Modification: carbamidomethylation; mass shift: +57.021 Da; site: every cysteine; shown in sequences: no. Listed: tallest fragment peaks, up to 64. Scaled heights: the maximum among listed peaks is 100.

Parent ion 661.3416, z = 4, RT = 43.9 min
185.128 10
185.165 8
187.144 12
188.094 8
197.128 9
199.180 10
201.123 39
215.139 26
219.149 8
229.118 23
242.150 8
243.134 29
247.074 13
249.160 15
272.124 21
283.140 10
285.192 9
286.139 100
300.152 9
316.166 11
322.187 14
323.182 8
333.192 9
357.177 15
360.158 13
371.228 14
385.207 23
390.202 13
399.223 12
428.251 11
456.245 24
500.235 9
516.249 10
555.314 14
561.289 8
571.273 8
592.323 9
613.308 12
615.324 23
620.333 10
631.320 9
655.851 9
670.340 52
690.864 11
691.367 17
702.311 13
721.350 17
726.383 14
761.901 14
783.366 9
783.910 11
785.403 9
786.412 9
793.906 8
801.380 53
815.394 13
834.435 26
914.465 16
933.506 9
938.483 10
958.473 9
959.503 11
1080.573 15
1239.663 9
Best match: unassigned

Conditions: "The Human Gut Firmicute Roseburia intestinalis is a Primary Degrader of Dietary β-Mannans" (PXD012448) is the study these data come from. The specimen is from Roseburia intestinalis L1-82. Experimental condition: strain: L1-82; genome: PRJNA30005; medium: YCFA with 0.5% glucose; time: mid-exponential phase. The peptides come from proteins digested with trypsin. The instrument in this experiment was Q Exactive; ions were fragmented by HCD.